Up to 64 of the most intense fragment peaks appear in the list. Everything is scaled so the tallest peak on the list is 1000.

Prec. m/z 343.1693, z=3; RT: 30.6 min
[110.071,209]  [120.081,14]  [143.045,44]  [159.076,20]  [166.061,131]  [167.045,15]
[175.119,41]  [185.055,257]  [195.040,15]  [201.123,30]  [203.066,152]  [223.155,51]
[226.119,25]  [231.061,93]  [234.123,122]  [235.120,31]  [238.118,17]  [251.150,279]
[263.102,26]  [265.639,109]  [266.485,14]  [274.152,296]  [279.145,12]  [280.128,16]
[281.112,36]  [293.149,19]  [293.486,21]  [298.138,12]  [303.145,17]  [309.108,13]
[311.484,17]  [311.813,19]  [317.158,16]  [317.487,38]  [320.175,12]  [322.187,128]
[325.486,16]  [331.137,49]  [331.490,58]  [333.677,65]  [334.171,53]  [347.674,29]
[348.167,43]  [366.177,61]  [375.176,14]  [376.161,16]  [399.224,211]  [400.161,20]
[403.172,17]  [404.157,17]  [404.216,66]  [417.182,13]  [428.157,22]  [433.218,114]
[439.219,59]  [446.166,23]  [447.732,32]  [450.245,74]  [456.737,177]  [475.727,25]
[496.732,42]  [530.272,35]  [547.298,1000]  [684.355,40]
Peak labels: y1 +R 175.119; y2 +F 322.187; y3 +Q 450.245; y4 +P 547.298; y4(2+) 274.152; y5 +H 684.355; y6(2+) +I 399.224; y6(3+) 266.485; y7(2+) +D 456.737; b2 +DD 231.061; y3-17 433.218; y4-17 530.272; y4-17(2+) 265.639; y5-17(2+) 334.171; y7-18(2+) 447.732; a2 203.066; internal-IH-28 223.155; internal-PQ 226.119; internal-HP 235.120; internal-IH 251.150; internal-DIH 366.177; imm(H) 110.071; imm(F) 120.081
Rank 1: DDIHPQFR (prob. 0.99)
Chemical formula: C45H66N14O14 | Monoisotopic mass: 1026.4883 Da | Mass error: -2.2 ppm | Intensity explained: 68% | Taxon: Homo sapiens | Neutral mass: 1026.486 Da | Residues the ladder does not order: none

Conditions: Origin (species): Homo sapiens. Ions fragmented via HCD.